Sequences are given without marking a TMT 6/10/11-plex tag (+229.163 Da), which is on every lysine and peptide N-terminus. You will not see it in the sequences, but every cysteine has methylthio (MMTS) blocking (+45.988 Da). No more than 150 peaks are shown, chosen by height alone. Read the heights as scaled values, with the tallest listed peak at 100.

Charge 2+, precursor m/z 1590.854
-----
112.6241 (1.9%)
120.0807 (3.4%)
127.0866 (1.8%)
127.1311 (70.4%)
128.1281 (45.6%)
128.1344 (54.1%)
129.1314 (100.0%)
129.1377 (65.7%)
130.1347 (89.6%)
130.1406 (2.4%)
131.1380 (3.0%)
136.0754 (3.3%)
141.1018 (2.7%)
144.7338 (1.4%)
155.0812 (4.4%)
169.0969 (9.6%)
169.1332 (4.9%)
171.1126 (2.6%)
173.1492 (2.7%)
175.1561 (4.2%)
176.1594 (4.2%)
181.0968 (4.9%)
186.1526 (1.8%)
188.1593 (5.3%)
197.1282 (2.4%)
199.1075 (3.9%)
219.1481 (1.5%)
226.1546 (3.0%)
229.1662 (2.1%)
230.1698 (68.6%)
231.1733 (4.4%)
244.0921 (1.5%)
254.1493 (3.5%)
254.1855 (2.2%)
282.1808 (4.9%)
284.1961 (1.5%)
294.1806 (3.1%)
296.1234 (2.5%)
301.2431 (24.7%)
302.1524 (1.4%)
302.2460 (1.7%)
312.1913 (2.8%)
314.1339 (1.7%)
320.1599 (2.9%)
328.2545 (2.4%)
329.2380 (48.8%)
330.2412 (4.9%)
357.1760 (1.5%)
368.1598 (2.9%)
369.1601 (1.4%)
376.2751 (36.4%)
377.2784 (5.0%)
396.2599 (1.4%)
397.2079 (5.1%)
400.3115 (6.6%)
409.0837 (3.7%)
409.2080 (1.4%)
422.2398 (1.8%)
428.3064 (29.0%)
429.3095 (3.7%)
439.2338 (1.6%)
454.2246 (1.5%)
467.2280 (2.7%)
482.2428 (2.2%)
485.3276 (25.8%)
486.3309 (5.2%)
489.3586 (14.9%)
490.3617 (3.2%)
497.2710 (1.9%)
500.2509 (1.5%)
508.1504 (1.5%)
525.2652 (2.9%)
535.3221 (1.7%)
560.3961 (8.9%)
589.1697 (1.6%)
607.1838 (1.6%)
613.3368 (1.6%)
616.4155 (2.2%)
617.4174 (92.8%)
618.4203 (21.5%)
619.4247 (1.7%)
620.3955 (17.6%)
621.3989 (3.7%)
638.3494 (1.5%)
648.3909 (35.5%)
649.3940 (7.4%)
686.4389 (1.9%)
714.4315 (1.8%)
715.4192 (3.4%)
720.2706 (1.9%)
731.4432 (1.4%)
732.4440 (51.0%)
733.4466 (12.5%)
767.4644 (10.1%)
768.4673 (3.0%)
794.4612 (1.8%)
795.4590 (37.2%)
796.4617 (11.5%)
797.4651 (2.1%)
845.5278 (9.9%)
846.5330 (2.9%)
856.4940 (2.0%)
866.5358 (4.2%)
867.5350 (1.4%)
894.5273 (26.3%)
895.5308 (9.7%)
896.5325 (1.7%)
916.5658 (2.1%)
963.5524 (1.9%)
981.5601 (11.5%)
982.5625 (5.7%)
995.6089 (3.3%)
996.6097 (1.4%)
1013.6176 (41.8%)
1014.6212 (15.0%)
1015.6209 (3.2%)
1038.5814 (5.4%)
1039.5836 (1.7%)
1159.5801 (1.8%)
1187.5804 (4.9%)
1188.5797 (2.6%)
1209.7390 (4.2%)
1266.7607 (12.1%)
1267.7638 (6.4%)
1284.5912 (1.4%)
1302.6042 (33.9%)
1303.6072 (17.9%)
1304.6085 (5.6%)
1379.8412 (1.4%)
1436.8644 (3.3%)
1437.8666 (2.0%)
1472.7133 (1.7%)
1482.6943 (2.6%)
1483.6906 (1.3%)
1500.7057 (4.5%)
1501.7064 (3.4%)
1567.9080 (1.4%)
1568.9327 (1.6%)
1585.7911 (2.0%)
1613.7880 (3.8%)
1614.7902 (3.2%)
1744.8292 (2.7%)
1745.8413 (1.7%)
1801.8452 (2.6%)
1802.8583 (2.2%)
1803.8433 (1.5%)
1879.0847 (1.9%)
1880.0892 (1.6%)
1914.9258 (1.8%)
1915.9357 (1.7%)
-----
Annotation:
m/z 376.2751: y1
m/z 489.3586: y2
m/z 560.3961: y3
m/z 617.4174: y4
m/z 732.4440: y5
m/z 845.5278: y6
m/z 916.5658: y7
m/z 1013.6176: y8
m/z 1209.7390: y10
m/z 1266.7607: y11
m/z 1379.8412: y12
m/z 1436.8644: y13
m/z 1567.9080: y14
m/z 1879.0847: y17
m/z 329.2380: b1
m/z 428.3064: b2
m/z 485.3276: b3
m/z 648.3909: b4
m/z 795.4590: b5
m/z 894.5273: b6
m/z 981.5601: b7
m/z 1038.5814: b8
m/z 1187.5804: b9
m/z 1302.6042: b10
m/z 1500.7057: b12
m/z 1613.7880: b13
m/z 1744.8292: b14
m/z 1801.8452: b15
m/z 1914.9258: b16
m/z 715.4192: y5-NH3
m/z 963.5524: b7-H2O
m/z 1284.5912: b10-H2O
m/z 1482.6943: b12-H2O
m/z 301.2431: a1
m/z 400.3115: a2
m/z 620.3955: a4
m/z 767.4644: a5
m/z 866.5358: a6
m/z 1159.5801: a9
m/z 1472.7133: a12
m/z 1585.7911: a13
m/z 127.0866: GP-CO internal
m/z 141.1018: PA-CO internal
m/z 155.0812: GP internal
m/z 169.0969: PA internal
m/z 169.1332: PV-CO internal
m/z 171.1126: GI internal
m/z 181.0968: PT-H2O internal
m/z 197.1282: PV internal
m/z 199.1075: PT internal
m/z 244.0921: N[Deamidated]GA internal
m/z 254.1493: GPV internal
m/z 282.1808: PAI internal
m/z 294.1806: PVP internal
m/z 296.1234: DPT-H2O internal
m/z 302.1524: IMG internal
m/z 312.1913: PTI internal
m/z 314.1339: DPT internal
m/z 320.1599: VGY internal
m/z 357.1760: AIN[Deamidated]G internal
m/z 368.1598: GYF internal
m/z 397.2079: PAIN[Deamidated] internal
m/z 409.0837: SGCD internal
m/z 467.2280: VGYF internal
m/z 500.2509: PTIMG internal
m/z 525.2652: PAIN[Deamidated]GA internal
m/z 613.3368: PTIMGI internal
m/z 120.0807: Imm-F
m/z 136.0754: Imm-Y
m/z 230.1698: cleaved tag
m/z 127.1311: tag reporter
m/z 128.1281: tag reporter
m/z 128.1344: tag reporter
m/z 129.1314: tag reporter
m/z 129.1377: tag reporter
m/z 130.1347: tag reporter
m/z 130.1406: tag reporter
m/z 131.1380: tag reporter
m/z 231.1733: cleaved tag+i
m/z 302.2460: a1+i
m/z 330.2412: b1+i
m/z 369.1601: GYF internal+i
m/z 377.2784: y1+i
m/z 429.3095: b2+i
m/z 486.3309: b3+i
m/z 490.3617: y2+i
m/z 618.4203: y4+i
m/z 619.4247: y4+2i
m/z 621.3989: a4+i
m/z 649.3940: b4+i
m/z 733.4466: y5+i
m/z 768.4673: a5+i
m/z 796.4617: b5+i
m/z 797.4651: b5+2i
m/z 846.5330: y6+i
m/z 867.5350: a6+i
m/z 895.5308: b6+i
m/z 896.5325: b6+2i
m/z 982.5625: b7+i
m/z 1014.6212: y8+i
m/z 1015.6209: y8+2i
m/z 1039.5836: b8+i
m/z 1188.5797: b9+i
m/z 1267.7638: y11+i
m/z 1303.6072: b10+i
m/z 1304.6085: b10+2i
m/z 1437.8666: y13+i
m/z 1483.6906: b12-H2O+i
m/z 1501.7064: b12+i
m/z 1614.7902: b13+i
m/z 1745.8413: b14+i
m/z 1802.8583: b15+i
m/z 1880.0892: y17+i
m/z 1915.9357: b16+i
Shortlist:
* VVGYFVSGCDPTIMGIGPVPAIN[Deamidated]GALK - 0.99
Molecular formula: C139[13C]8H236N30[15N]2O39S3; Theoretical neutral mass: 3179.6839 Da; Intensity explained: 95%; Backbone bonds with an ion: 24 of 26; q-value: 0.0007; Protein: Acetyl-CoA acyltransferase 2 (ACAA2, A0A5F9C1N1); Location: 279-305; Species: Oryctolagus cuniculus

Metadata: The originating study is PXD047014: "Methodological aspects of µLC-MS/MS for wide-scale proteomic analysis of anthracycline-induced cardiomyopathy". Sampled organism(s): Oryctolagus cuniculus. Sample details: strain: New Zealand White; material: left ventricular myocardium; tmt channels: daunorubicin-treated and saline control, 3 animals each. The protein sample was treated with trypsin for digestion. MS instrument: Q Exactive | fragmentation: HCD.